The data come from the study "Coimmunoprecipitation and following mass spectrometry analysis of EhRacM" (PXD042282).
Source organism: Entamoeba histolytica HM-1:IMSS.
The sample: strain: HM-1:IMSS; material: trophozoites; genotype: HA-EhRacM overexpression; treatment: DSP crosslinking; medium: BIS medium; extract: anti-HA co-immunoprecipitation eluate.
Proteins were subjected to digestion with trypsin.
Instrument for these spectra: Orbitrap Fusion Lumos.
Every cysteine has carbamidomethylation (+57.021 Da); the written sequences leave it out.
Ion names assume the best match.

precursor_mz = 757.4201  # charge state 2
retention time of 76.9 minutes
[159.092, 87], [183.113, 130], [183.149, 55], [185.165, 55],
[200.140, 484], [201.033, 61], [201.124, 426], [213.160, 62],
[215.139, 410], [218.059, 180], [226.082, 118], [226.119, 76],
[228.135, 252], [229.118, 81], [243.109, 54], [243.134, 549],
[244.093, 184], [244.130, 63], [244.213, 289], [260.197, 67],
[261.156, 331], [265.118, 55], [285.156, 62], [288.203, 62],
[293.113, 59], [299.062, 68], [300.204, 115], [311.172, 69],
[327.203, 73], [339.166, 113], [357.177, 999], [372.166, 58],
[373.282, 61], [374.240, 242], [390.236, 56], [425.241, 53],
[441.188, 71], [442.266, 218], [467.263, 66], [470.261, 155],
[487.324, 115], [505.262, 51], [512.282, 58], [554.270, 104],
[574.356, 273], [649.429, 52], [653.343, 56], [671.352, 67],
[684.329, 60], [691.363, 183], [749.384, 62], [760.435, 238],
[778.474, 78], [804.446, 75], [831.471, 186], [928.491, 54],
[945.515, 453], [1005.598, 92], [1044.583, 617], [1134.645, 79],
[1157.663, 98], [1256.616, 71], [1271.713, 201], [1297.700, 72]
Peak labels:
261.156  y2
374.240  y3
487.324  y4
574.356  y5
760.435  y6
831.471  y7
945.515  y8
1044.583  y9
1157.663  y10
1271.713  y11
243.134  b2
357.177  b3
470.261  b4
244.130  y2-NH3
928.491  y8-NH3
339.166  b3-H2O
215.139  a2
442.266  a4
183.113  int(SI-H2O)
185.165  int(IV-CO)
200.140  int(NI-CO)
201.124  int(SI)
213.160  int(IV)
226.082  int(EN-H2O)
228.135  int(NI)
244.093  int(EN)
285.156  int(VNA)
327.203  int(NIV)
372.166  int(NAW)
159.092  imm. W
Peptide: IENIVNAWSIINK
Est. probability: 0.99
Other possibilities: none found
Mods: none
Chemical formula: C69H112N18O20
Monoisotopic mass: 1512.8300 Da
Explained intensity: 73%
Protein: Uncharacterized protein (EHI_007490, C4LYC1)
Organism: Entamoeba histolytica